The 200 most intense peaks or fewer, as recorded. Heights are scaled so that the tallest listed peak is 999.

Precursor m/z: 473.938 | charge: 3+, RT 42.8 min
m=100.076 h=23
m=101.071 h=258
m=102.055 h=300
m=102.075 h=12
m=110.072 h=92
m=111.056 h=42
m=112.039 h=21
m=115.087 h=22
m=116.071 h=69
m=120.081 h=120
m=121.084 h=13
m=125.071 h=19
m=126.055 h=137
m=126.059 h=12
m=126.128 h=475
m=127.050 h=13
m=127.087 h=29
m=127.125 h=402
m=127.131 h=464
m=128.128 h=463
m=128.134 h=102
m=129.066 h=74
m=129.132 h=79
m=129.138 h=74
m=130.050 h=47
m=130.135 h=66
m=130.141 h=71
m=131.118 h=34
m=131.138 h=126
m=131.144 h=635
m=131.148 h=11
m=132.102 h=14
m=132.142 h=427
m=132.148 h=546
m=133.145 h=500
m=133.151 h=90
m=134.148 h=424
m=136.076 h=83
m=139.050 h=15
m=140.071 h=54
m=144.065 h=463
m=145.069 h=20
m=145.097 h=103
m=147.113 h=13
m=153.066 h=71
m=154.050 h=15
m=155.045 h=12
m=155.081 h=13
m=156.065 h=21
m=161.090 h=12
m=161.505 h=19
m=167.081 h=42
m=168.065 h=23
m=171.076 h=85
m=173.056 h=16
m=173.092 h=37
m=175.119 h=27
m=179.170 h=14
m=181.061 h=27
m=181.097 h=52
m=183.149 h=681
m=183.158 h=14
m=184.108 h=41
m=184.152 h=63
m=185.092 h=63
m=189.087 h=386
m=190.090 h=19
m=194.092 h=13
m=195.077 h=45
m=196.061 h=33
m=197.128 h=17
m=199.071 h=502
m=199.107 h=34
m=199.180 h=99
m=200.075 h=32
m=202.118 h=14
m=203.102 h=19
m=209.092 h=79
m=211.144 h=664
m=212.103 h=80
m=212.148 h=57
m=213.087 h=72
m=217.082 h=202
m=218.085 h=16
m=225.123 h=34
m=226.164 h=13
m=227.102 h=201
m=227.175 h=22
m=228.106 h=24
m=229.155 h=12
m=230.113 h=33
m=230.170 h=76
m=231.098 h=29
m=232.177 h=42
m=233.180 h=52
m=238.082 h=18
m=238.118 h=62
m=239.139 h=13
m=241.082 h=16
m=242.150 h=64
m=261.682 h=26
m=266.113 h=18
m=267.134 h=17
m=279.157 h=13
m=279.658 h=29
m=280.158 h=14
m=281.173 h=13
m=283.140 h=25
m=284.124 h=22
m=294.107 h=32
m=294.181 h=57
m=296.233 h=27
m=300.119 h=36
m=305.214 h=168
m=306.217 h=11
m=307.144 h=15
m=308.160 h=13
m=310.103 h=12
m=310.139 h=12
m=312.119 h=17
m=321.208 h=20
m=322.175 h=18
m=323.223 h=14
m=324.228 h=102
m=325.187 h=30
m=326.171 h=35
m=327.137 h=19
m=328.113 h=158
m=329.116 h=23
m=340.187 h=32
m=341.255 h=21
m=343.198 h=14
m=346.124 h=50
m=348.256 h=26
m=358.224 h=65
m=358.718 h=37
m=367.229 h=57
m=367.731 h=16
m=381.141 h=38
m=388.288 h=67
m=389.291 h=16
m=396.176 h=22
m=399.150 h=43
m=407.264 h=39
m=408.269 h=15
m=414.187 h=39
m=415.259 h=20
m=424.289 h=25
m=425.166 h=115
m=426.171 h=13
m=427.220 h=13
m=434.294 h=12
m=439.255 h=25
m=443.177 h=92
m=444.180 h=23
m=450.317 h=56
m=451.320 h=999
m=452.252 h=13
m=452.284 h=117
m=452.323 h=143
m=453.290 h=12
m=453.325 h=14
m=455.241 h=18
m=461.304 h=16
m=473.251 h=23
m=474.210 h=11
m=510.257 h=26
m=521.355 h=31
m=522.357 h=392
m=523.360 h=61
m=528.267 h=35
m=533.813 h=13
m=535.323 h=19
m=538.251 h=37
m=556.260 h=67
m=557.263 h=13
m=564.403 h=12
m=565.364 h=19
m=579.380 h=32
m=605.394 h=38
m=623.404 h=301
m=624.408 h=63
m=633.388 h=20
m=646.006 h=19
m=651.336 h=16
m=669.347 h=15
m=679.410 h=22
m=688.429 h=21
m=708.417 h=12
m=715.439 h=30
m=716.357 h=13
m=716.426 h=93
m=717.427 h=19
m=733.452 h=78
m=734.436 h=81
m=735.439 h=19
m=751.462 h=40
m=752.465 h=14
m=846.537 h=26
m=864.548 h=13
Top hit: DTEPLIQTAK(+304.21)
Confidence: very strong, 99%
Could also be: -
Molecular formula: C56[13C]7H107N13[15N]2O21; Explained intensity: 62%; Bond coverage: 8 of 9; Source protein: T-complex protein 1 subunit epsilon (CCT5, P48643); Position in protein: 161-170; Taxon: Homo sapiens; Measured neutral mass: 1418.792 Da
Assigned peaks: 451.32 y1, 226.16 y1^2+, 522.36 y2, 261.68 y2^2+, 623.40 y3, 751.46 y4, 864.55 y5, 217.08 b2, 346.12 b3, 443.18 b4, 556.26 b5, 669.35 b6, 434.29 y1-NH3, 605.39 y3-H2O, 733.45 y4-H2O, 734.44 y4-NH3, 367.23 y4-H2O^2+, 846.54 y5-H2O, 199.07 b2-H2O, 328.11 b3-H2O, 425.17 b4-H2O, 538.25 b5-H2O, 651.34 b6-H2O, 189.09 a2, 528.27 a5, 322.18 internal EPL-H2O, 324.23 internal PLI, 325.19 internal IQT-H2O, 340.19 internal EPL, 343.20 internal IQT, 452.28 internal PLIQ, 101.07 Q immonium, 102.06 E immonium, 305.21 tag ion, 126.13 tag reporter, 127.13 tag reporter, 127.13 tag reporter, 128.13 tag reporter, 128.13 tag reporter, 129.13 tag reporter, 129.14 tag reporter, 130.14 tag reporter, 130.14 tag reporter, 131.14 tag reporter, 131.14 tag reporter, 131.15 tag reporter, 132.14 tag reporter, 132.15 tag reporter, 133.15 tag reporter, 133.15 tag reporter, 134.15 tag reporter, 102.08 Q immonium isotope, 190.09 a2 isotope, 200.08 b2-H2O isotope, 218.09 b2 isotope, 306.22 tag ion isotope, 329.12 b3-H2O isotope, 367.73 y4-H2O^2+ isotope, 426.17 b4-H2O isotope, 444.18 b4 isotope, 452.32 y1 isotope, 453.29 internal PLIQ isotope, 453.33 y1 2nd isotope, 523.36 y2 isotope, 557.26 b5 isotope, 624.41 y3 isotope, 735.44 y4-NH3 isotope, 752.47 y4 isotope

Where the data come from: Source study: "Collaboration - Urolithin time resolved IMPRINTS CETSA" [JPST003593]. Sample source (organism): Homo sapiens. Experimental condition: strain: HEK293; material: cells; fraction: 2. Cleaved with trypsin. Mass spectrometer Q Exactive, fragmentation HCD.